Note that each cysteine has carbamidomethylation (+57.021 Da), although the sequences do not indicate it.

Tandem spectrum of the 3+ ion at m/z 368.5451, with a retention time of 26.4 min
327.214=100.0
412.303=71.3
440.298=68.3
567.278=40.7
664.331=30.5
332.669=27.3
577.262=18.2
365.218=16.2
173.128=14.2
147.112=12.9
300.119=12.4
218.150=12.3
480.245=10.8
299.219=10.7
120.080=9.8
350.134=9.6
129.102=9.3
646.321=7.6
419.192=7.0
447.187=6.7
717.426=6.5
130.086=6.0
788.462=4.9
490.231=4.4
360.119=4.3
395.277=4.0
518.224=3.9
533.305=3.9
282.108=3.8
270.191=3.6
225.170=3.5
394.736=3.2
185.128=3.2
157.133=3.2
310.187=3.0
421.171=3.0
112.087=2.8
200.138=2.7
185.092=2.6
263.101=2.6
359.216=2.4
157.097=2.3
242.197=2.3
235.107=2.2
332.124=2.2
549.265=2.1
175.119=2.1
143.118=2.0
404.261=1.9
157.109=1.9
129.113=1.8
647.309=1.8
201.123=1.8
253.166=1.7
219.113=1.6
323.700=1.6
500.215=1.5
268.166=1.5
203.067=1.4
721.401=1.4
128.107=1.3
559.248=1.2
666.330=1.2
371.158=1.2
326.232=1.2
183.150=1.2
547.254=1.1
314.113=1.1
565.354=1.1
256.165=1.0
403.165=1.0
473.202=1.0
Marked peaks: 147.112 [y1], 218.150 [y2], 365.218 [y3], 480.245 [y4], 567.278 [y5], 664.331 [y6], 332.669 [y6++], 270.191 [b2], 327.214 [b3], 440.298 [b4], 129.102 [y1-H2O], 130.086 [y1-NH3], 200.138 [y2-H2O], 201.123 [y2-NH3], 549.265 [y5-H2O], 646.321 [y6-H2O], 647.309 [y6-NH3], 253.166 [b2-NH3], 310.187 [b3-NH3], 721.401 [b7-H2O], 129.113 [a1], 242.197 [a2], 299.219 [a3], 412.303 [a4], 157.097 [int(PS-CO)], 185.092 [int(PS)], 203.067 [int(SD)], 219.113 [int(FA)], 235.107 [int(DF-CO)], 263.101 [int(DF)], 268.166 [int(GLP)], 282.108 [int(PSD-H2O)], 300.119 [int(PSD)], 332.124 [int(SDF-H2O)], 350.134 [int(SDF)], 421.171 [int(SDFA)], 447.187 [int(PSDF)], 518.224 [int(PSDFA)], 112.087 [imm(R-NH3)], 120.080 [imm(F)]
Best match: RLGLPSDFAK
Conf.: 0.99
PTMs: none | Formula: C50H82N14O14 | Backbone bonds with an ion: 8 of 9 | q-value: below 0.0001 | Source protein: 3-oxoacyl-[acyl-carrier-protein] reductase FabG (fabG1, A0A0D8FXX1) | Location: 218-227 | Taxon: Ferrimicrobium acidiphilum | Order not fixed by the main ion series: R1-L2

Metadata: The sample was sourced from Ferrimicrobium acidiphilum DSM 19497. Sample details: strain: DSM 19497; material: cells. The proteins underwent trypsin digestion. How were the spectra acquired? On Orbitrap Fusion, using HCD.